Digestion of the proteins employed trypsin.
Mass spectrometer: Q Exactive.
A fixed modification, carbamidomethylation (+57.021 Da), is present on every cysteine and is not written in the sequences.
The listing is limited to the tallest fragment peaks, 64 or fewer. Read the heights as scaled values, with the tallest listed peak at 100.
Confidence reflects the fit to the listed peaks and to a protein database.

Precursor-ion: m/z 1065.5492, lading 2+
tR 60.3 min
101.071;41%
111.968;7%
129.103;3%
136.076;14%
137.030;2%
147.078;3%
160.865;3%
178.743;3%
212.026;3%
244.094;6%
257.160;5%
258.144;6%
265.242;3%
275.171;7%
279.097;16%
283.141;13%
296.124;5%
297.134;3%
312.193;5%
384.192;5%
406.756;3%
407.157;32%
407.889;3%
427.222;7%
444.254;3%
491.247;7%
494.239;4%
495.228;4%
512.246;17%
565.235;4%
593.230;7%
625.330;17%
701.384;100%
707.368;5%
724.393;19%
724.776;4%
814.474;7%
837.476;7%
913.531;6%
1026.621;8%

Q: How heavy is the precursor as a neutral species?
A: Neutral mass: 2129.084 Da; formula: (m/z − 1.00728) × 2.

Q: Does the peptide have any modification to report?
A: No.

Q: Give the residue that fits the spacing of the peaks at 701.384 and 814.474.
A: A difference of 113.090 is observed; it matches leucine or isoleucine (L/I), residue mass 113.084.

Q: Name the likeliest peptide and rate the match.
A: YDQWPGQTQIVIPLTDQK
Chance of being right: 99%

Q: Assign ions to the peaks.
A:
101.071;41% [imm Q]
111.968;7% [?]
129.103;3% [y1-H2O]
136.076;14% [imm Y]
137.030;2% [?]
147.078;3% [?]
160.865;3% [?]
178.743;3% [?]
212.026;3% [?]
244.094;6% [DQ internal]
257.160;5% [y2-H2O]
258.144;6% [y2-NH3]
265.242;3% [?]
275.171;7% [y2]
279.097;16% [b2]
283.141;13% [PGQ internal]
296.124;5% [?]
297.134;3% [?]
312.193;5% [PLT internal]
384.192;5% [?]
406.756;3% [?]
407.157;32% [b3]
407.889;3% [?]
427.222;7% [PLTD internal]
444.254;3% [?]
491.247;7% [y4]
494.239;4% [?]
495.228;4% [?]
512.246;17% [PGQTQ internal]
565.235;4% [?]
593.230;7% [b4]
625.330;17% [PGQTQI internal]
701.384;100% [y6]
707.368;5% [?]
724.393;19% [?]
724.776;4% [?]
814.474;7% [y7]
837.476;7% [?]
913.531;6% [y8]
1026.621;8% [y9]

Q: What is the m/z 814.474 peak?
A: At m/z 814.474: y7, corresponding to the last 7 residues (IPLTDQK), charge 1+.

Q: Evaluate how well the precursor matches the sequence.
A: The computed m/z is 1065.5469; the error is therefore +2.1 ppm.